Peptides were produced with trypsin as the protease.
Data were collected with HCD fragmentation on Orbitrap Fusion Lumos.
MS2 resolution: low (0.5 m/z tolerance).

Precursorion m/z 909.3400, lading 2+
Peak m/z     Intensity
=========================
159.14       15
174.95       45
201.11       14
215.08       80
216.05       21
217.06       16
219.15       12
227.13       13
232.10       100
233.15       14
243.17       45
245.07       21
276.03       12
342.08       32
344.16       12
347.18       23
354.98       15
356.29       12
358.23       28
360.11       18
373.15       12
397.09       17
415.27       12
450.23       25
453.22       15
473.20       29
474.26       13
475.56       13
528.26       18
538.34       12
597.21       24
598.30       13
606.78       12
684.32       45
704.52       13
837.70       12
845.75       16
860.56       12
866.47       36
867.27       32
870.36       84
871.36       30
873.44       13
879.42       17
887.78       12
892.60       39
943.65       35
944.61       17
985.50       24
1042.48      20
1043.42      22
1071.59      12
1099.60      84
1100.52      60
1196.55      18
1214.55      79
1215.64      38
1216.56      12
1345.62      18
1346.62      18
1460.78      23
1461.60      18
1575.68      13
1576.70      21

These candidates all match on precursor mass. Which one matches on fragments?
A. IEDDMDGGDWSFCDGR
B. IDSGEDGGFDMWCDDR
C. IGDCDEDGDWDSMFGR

A, that is, IEDDMDGGDWSFCDGR. Matches (b and y ions) = 17 for A, 2 for B and 3 for C.

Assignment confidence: high
Explained peaks:
232.10 y2
347.18 y3
450.23 y4
597.21 y5
684.32 y6
870.36 y7
985.50 y8
1042.48 y9
1099.60 y10
1214.55 y11
1345.62 y12
1575.68 y14
243.17 b2
358.23 b3
473.20 b4
1196.55 y11-H2O
215.08 a2
159.14 W immonium
474.26 b4+i
598.30 y5+i
871.36 y7+i
1100.52 y10+i
1215.64 y11+i
1346.62 y12+i